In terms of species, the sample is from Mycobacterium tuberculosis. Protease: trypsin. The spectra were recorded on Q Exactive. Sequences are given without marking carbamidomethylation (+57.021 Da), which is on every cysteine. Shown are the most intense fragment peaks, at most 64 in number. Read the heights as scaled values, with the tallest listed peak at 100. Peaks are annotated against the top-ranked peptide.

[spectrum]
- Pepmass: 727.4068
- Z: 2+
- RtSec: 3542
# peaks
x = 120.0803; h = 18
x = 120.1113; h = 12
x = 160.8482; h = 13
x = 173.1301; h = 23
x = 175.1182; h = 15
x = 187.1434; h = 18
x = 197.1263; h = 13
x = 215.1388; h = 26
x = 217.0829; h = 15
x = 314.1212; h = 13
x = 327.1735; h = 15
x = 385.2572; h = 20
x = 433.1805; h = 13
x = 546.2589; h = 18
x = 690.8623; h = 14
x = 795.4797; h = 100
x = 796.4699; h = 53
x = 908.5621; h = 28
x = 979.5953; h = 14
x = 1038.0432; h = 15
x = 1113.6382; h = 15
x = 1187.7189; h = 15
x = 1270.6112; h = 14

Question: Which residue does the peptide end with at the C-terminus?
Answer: R (arginine).

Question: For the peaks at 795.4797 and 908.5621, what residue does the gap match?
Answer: Spacing 113.0824 -> leucine or isoleucine (L/I), residue mass 113.0841.

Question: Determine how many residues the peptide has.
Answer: Its length is 13 residues.

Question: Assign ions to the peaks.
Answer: y1 at 175.12, a2 at 187.14, b2-H2O at 197.13, b2 at 215.14, y3 at 385.26, b5 at 546.26, y7 at 795.48, y8 at 908.56, y9 at 979.60

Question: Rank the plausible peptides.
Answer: LTEMALPAELPLR
How sure: secure

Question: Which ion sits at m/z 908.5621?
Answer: The signal at m/z 908.5621 corresponds to y8, namely the last 8 residues (LPAELPLR), charge 1+.

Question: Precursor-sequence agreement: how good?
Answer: We calculate m/z 727.4078, so the error is -1.4 ppm.

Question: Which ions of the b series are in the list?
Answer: b2 and b5.

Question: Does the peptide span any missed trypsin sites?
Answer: Count: 0.